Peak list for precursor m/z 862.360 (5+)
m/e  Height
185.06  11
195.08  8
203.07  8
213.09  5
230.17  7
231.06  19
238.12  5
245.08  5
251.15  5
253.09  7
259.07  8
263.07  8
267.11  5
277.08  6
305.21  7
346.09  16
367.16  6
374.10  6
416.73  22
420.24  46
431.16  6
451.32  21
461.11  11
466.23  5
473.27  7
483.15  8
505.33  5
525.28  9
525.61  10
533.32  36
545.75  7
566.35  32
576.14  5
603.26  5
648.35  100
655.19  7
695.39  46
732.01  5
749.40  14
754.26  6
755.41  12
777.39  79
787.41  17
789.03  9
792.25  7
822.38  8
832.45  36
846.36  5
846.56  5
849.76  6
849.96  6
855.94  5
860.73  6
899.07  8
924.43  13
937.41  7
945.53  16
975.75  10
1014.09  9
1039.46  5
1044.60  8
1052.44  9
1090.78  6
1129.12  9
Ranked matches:
#1 [TMTpro]-DLDEM[Oxidation]DDDDDDDDVGDHDDDHPGM[Oxidation]EVVLHEDK[TMTpro]	0.90
Mods: a TMTpro tag on the N-terminus, oxidation on M5, oxidation on M24 and a TMTpro tag on K32
Elemental formula: C161[13C]14H261N41[15N]4O77S2
Explained intensity: 78%
Cleavages seen: 15 of 31
Source protein: 116 kDa U5 small nuclear ribonucleoprotein component (EFTUD2, Q15029)
Protein positions: 32-63
Precursor neutral mass: 4306.764 Da
Interpreted peaks: 203.07 (int(DD-CO)) | 231.06 (int(DD)) | 245.08 (int(DE)) | 251.15 (int(LH)) | 253.09 (int(DH)) | 259.07 (int(EM[Oxidation]-H2O)) | 263.07 (int(M[Oxidation]D)) | 267.11 (int(HE)) | 277.08 (int(EM[Oxidation])) | 305.21 (whole tag) | 346.09 (int(DDD)) | 416.73 (y4²⁺) | 420.24 (b1) | 431.16 (int(PGM[Oxidation]E)) | 451.32 (y1) | 461.11 (int(DDDD)) | 473.27 (y5²⁺) | 483.15 (int(DHDD)) | 505.33 (a2) | 525.28 (y11³⁺) | 525.61 (y11³⁺+i) | 533.32 (b2) | 566.35 (y2) | 648.35 (b3) | 695.39 (y3) | 749.40 (a4) | 755.41 (y11-CH4SO²⁺) | 777.39 (b4) | 787.41 (y11²⁺) | 789.03 (y18³⁺) | 832.45 (y4) | 855.94 (y12²⁺) | 924.43 (b5) | 945.53 (y5) | 1039.46 (b6) | 1044.60 (y6)

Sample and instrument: Taxonomy: Homo sapiens. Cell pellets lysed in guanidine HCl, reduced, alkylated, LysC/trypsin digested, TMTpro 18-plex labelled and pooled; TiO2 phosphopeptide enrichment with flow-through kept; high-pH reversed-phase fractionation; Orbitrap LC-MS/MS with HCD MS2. Sample conditions: method: TMTpro 18-plex, Orbitrap HCD MS2. The proteins underwent trypsin digestion. Spectra were acquired by HCD fragmentation.